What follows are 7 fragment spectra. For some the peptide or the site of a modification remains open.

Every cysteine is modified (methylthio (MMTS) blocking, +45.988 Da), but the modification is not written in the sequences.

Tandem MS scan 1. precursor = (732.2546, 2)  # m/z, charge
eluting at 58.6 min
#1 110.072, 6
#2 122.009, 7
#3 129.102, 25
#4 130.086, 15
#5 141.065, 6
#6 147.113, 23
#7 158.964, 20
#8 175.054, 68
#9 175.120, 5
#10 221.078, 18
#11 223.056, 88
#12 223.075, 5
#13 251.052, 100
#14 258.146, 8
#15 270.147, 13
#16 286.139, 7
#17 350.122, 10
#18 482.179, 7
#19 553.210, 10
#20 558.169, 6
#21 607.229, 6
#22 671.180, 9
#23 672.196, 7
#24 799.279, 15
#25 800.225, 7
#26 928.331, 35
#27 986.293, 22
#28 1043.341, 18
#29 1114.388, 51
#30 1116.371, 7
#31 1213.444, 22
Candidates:
* TCVADESHAGCEK plus a sodium ion in place of a proton (+21.982 Da), site not determined: 90%
Annotation: 110.072 is imm H, 129.102 is y1-H2O, 130.086 is y1-NH3, 147.113 is y1, 223.056 is a2, 251.052 is b2, 258.146 is y2-H2O, 286.139 is VAD internal, 350.122 is b3, 482.179 is y4, 553.210 is y5, 607.229 is y11++, 928.331 is y8, 1043.341 is y9, 1114.388 is y10, 1213.444 is y11

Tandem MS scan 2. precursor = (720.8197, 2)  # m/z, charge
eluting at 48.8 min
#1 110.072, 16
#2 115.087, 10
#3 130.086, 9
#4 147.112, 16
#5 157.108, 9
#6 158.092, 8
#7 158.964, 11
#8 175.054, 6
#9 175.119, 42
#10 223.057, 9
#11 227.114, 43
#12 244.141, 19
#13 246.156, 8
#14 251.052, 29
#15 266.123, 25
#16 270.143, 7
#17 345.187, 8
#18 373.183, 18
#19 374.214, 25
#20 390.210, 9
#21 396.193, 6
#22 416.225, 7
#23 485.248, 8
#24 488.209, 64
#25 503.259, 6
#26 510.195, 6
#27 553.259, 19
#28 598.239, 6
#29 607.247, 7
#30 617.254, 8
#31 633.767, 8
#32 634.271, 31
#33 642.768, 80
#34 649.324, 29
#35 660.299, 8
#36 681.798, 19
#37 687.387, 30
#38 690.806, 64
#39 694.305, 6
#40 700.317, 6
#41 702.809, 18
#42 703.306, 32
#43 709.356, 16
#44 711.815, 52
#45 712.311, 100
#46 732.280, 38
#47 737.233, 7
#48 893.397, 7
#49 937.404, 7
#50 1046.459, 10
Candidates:
* SREDEDALEQAR, carrying a sodium ion in place of a proton (+21.982 Da) at an undetermined site: 90%
Annotation: 157.108 is y1-H2O, 158.092 is y1-NH3, 175.119 is y1, 227.114 is b2-NH3, 244.141 is b2, 246.156 is y2, 345.187 is a3, 373.183 is b3, 374.214 is y3, 488.209 is b4, 598.239 is b10++, 617.254 is b5, 633.767 is b11++, 709.356 is y6, 711.815 is p-H2O++, 712.311 is p-NH3++, 732.280 is b6

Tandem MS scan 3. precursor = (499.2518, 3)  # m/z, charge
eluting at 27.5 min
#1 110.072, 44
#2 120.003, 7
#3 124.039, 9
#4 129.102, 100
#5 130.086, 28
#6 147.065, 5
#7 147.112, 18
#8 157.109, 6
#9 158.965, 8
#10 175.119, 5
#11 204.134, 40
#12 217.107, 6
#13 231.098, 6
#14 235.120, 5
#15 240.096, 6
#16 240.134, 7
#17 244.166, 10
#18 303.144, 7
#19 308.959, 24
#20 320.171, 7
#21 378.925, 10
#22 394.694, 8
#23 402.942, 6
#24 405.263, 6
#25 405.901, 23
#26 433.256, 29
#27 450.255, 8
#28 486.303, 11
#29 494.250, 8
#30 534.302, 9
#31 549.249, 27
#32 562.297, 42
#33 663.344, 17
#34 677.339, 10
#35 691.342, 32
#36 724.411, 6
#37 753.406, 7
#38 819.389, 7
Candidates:
* RYLEEQKTEN[Deamidated]GK: 90%
Annotation: 129.102 is y1-H2O, 130.086 is y1-NH3, 147.112 is y1, 204.134 is y2, 231.098 is TE internal, 303.144 is b2-NH3, 320.171 is b2, 394.694 is y7-NH3++, 405.263 is a3, 433.256 is b3, 534.302 is a4, 549.249 is y5, 562.297 is b4, 663.344 is a5, 677.339 is y6, 691.342 is b5, 819.389 is b6

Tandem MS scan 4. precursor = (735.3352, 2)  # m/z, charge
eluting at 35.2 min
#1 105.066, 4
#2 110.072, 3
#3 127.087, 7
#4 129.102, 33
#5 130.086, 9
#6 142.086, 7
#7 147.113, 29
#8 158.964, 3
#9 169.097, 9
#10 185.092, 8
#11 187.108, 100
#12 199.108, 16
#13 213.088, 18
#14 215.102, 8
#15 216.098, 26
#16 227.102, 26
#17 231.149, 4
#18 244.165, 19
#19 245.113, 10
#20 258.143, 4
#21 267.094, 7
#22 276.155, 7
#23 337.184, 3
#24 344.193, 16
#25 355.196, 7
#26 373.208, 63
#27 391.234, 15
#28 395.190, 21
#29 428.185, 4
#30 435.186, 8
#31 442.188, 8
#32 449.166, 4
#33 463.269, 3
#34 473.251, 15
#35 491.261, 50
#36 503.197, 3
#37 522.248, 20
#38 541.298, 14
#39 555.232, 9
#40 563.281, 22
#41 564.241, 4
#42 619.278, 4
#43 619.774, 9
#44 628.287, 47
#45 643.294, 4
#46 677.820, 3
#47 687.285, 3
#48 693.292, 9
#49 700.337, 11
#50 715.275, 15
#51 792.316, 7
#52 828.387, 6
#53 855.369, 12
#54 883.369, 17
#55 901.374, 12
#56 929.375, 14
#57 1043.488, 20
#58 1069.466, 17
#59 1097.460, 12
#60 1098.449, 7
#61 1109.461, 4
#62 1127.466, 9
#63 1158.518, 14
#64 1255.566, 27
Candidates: no reliable match

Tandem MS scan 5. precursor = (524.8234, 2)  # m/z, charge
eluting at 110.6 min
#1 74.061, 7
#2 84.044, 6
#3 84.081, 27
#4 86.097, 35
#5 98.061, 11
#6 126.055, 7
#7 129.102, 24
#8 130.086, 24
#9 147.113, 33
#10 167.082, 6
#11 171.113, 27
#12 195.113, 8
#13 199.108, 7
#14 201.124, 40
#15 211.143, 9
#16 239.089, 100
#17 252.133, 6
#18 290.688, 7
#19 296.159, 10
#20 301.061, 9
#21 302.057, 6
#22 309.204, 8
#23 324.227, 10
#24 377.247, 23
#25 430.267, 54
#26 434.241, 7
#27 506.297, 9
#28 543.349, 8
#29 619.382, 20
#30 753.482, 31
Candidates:
* PPTPLLPSVK: 99%
Annotation: 74.061 is imm T, 84.081 is imm K-NH3, 86.097 is imm L/I, 129.102 is y1-H2O, 130.086 is y1-NH3, 147.113 is y1, 171.113 is PT-CO internal, 195.113 is b2, 199.108 is PT internal, 211.143 is PL internal, 296.159 is b3, 324.227 is PLL internal, 377.247 is y7++, 430.267 is y4, 506.297 is b5, 543.349 is y5, 619.382 is b6, 753.482 is y7

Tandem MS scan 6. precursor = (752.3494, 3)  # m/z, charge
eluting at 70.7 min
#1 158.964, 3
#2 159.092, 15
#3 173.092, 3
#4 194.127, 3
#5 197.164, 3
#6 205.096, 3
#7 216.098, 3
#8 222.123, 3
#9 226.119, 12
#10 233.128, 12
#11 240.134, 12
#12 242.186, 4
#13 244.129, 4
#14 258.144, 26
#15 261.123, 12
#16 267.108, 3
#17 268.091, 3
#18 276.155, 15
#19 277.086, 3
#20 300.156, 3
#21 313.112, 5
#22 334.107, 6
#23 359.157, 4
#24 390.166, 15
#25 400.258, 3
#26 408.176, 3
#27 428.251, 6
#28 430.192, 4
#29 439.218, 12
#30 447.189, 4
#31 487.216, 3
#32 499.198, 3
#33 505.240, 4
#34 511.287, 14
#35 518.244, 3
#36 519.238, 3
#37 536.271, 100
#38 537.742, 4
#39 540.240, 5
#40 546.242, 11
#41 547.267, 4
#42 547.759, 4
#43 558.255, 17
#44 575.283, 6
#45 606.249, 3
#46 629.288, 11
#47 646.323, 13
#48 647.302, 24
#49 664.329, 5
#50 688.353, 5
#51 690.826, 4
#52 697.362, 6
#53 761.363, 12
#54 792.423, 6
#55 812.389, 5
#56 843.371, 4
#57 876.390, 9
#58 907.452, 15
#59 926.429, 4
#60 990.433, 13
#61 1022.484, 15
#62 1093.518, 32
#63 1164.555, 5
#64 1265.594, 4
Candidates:
* KLGEM[Oxidation]WN[Deamidated]NTAADDKQPYEK: 80%
* KLGEM[Oxidation]WNN[Deamidated]TAADDKQPYEK: 20%
Too few site-determining ions to place the modification firmly.
Annotation (first sequence): 159.092 is imm W, 173.092 is TA internal, 216.098 is NT internal, 226.119 is QP internal, 233.128 is PY-CO internal, 242.186 is b2, 244.129 is DK internal, 258.144 is y2-H2O, 261.123 is PY internal, 276.155 is y2, 277.086 is EM[Oxidation] internal, 300.156 is LGE internal, 334.107 is GEM[Oxidation] internal, 359.157 is DDK internal, 390.166 is PYE internal, 428.251 is b4, 430.192 is ADDK internal, 439.218 is y3, 447.189 is LGEM[Oxidation] internal, 487.216 is DDKQ internal, 511.287 is b5-CH4SO, 519.238 is y4-NH3, 536.271 is y4, 546.242 is b9++, 547.267 is y9++, 558.255 is b5-NH3, 575.283 is b5, 646.323 is y5-H2O, 647.302 is y5-NH3, 664.329 is y5, 697.362 is b6-CH4SO, 761.363 is b6, 792.423 is y6, 812.389 is b7-CH4SO, 876.390 is b7, 907.452 is y7, 926.429 is b8-CH4SO, 990.433 is b8, 1022.484 is y8, 1093.518 is y9, 1164.555 is y10, 1265.594 is y11

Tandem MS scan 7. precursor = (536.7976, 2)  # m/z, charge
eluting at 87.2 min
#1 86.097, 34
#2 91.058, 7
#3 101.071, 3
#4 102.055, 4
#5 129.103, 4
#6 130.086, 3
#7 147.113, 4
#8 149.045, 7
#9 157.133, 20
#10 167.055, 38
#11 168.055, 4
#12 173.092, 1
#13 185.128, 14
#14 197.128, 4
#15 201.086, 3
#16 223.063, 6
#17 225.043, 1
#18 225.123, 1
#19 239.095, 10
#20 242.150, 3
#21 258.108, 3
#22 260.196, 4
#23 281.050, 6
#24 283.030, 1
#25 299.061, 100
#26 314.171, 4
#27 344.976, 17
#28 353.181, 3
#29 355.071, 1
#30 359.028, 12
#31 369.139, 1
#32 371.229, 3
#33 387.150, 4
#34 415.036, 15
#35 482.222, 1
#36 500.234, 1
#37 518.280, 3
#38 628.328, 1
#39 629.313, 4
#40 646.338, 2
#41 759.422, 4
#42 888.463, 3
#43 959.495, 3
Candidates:
* LAELQEQ[Deamidated]LK: 95%
Annotation: 86.097 is imm L/I, 101.071 is imm Q, 102.055 is imm E, 129.103 is y1-H2O, 130.086 is y1-NH3, 147.113 is y1, 157.133 is a2, 185.128 is b2, 260.196 is y2, 314.171 is b3, 369.139 is QEQ[Deamidated]-H2O internal, 371.229 is y3-H2O, 387.150 is QEQ[Deamidated] internal, 500.234 is ELQE internal, 518.280 is y4, 628.328 is y5-H2O, 629.313 is y5-NH3, 646.338 is y5, 759.422 is y6, 888.463 is y7, 959.495 is y8

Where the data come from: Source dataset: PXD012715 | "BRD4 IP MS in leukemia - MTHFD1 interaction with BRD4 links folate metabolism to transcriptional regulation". organism=Homo sapiens. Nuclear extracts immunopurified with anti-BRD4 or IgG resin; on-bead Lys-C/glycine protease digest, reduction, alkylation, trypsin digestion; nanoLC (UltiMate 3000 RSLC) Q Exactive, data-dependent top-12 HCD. Sample conditions: material: nuclear extract of leukemia cells; treatment: anti-BRD4 pull-down; extract: BRD4 immunopurification, on-bead digest. Protease used: trypsin. The measurements used Q Exactive as the mass spectrometer and HCD for fragmentation.